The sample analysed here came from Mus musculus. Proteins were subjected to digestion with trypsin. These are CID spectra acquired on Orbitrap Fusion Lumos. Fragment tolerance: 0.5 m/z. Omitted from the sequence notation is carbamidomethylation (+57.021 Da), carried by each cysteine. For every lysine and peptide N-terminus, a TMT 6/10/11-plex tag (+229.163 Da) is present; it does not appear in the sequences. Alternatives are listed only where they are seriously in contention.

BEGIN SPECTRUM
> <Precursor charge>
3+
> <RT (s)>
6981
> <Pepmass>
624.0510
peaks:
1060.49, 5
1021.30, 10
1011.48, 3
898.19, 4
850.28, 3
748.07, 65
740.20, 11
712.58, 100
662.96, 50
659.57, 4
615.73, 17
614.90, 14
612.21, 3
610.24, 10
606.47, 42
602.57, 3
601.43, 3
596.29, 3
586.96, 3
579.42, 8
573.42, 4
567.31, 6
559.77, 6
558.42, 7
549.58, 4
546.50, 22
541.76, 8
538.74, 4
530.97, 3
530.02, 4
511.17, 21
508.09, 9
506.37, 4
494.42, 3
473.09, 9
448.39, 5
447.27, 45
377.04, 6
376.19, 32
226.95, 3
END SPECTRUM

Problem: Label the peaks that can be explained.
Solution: [(376.19, "y1 +K"), (447.27, "y2 +A"), (546.50, "y3 +V"), (659.57, "y4 +L"), (494.42, "y7^2 +QAE"), (1011.48, "b7"), (506.37, "b7^2"), (606.47, "b9^2 +AE"), (662.96, "b10^2 +L"), (712.58, "b11^2 +V"), (748.07, "b12^2 +A"), (567.31, "b3-H2O"), (377.04, "y1 M+1"), (448.39, "y2 M+1")]

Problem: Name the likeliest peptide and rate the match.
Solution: LELANIQAELVAK, 99%

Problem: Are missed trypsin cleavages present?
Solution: No site was missed.